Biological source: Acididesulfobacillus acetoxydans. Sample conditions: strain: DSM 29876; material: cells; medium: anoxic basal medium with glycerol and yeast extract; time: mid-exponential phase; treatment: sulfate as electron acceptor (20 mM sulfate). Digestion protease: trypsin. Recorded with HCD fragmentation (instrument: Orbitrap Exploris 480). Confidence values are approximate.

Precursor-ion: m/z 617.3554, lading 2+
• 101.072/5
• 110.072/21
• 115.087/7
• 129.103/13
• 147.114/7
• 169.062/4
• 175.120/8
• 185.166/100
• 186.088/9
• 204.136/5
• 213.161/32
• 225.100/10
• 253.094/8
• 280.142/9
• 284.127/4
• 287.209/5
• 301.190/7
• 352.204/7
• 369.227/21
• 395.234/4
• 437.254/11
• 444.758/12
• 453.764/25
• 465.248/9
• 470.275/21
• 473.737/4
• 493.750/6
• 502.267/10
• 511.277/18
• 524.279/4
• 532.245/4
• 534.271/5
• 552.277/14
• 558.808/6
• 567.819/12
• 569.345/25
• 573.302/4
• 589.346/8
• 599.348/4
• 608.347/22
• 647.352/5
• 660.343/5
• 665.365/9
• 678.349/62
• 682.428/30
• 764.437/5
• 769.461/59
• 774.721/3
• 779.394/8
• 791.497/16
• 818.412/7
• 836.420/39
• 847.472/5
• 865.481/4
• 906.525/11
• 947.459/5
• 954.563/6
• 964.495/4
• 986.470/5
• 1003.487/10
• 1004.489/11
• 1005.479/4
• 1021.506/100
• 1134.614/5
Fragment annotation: 175.120 -> y1+ +R | 369.227 -> y3+ +PP | 470.275 -> y4+ +T | 569.345 -> y5+ +V | 682.428 -> y6+ +L | 769.461 -> y7+ +S | 906.525 -> y8+ +H | 453.764 -> y8++ | 511.277 -> y9++ +D | 567.819 -> y10++ +L | 213.161 -> b2+ +VL | 465.248 -> b4+ +DH | 552.277 -> b5+ +S | 665.365 -> b6+ +L | 764.437 -> b7+ +V | 865.481 -> b8+ +T | 444.758 -> y8-H2O++ | 502.267 -> y9-H2O++ | 534.271 -> b5-H2O+ | 647.352 -> b6-H2O+ | 847.472 -> b8-H2O+ | 185.166 -> a2+ | 437.254 -> a4+ | 608.347 -> precursor-H2O++ | 225.100 -> internal HS | 253.094 -> internal DH | 110.072 -> H immonium
Candidate: VLDHSLVTPPR (0.99)
Modifications: none | Elemental formula: C55H92N16O16 | Monoisotopic mass: 1232.6877 Da | Mass error: +6.9 ppm | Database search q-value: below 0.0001 | Species: Acididesulfobacillus acetoxydans | Neutral mass: 1232.696 Da
Likely also present: VIGQGTPGETFK [z=2] - 147.114 -> y1+ | 395.234 -> y3+ | 678.349 -> y6+ | 779.394 -> y7+ | 836.420 -> y8+ | 1021.506 -> y10+